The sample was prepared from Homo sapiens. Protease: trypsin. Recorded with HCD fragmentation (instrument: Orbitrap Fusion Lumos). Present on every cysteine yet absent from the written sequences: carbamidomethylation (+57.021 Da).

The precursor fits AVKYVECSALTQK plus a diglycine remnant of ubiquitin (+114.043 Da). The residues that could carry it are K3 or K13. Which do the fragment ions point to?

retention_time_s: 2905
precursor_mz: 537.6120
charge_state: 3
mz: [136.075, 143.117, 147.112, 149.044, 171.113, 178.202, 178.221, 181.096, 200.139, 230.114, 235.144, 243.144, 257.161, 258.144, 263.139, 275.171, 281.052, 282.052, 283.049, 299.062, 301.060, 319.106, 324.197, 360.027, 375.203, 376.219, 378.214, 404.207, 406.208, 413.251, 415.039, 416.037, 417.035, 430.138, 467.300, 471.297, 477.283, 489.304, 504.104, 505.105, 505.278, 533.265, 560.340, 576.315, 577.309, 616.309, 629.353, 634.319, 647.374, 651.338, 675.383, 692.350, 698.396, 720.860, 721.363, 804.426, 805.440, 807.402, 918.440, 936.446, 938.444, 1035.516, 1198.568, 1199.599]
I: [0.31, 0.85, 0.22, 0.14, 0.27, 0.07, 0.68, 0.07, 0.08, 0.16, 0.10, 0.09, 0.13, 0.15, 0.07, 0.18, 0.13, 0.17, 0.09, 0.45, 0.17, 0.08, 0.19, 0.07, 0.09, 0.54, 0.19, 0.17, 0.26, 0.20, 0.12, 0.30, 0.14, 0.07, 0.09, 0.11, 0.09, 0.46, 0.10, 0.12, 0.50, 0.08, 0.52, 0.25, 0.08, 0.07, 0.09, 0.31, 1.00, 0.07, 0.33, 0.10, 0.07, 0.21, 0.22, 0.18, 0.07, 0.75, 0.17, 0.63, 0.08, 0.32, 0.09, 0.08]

K3 fits y6 at 647.374, y7 at 807.402 and y8 at 936.446; the alternative, K13, fails to. It sits on K3: AVK[GG]YVECSALTQK.

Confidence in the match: near certain
Labelled peaks:
m/z 147.112: y1
m/z 275.171: y2
m/z 376.219: y3
m/z 489.304: y4
m/z 560.340: y5
m/z 647.374: y6
m/z 807.402: y7
m/z 404.207: y7 2+
m/z 936.446: y8
m/z 1035.516: y9
m/z 1198.568: y10
m/z 720.860: y11 2+
m/z 171.113: b2
m/z 413.251: b3
m/z 576.315: b4
m/z 675.383: b5
m/z 804.426: b6
m/z 257.161: y2-H2O
m/z 258.144: y2-NH3
m/z 471.297: y4-H2O
m/z 918.440: y8-H2O
m/z 143.117: a2
m/z 230.114: TQ internal
m/z 235.144: YV-CO internal
m/z 263.139: YV internal
m/z 319.106: CSA internal
m/z 378.214: K[GG]Y-CO internal
m/z 406.208: K[GG]Y internal
m/z 505.278: VK[GG]Y internal
m/z 634.319: K[GG]YVE internal
m/z 136.075: immonium Y
m/z 721.363: y11 2+ M+1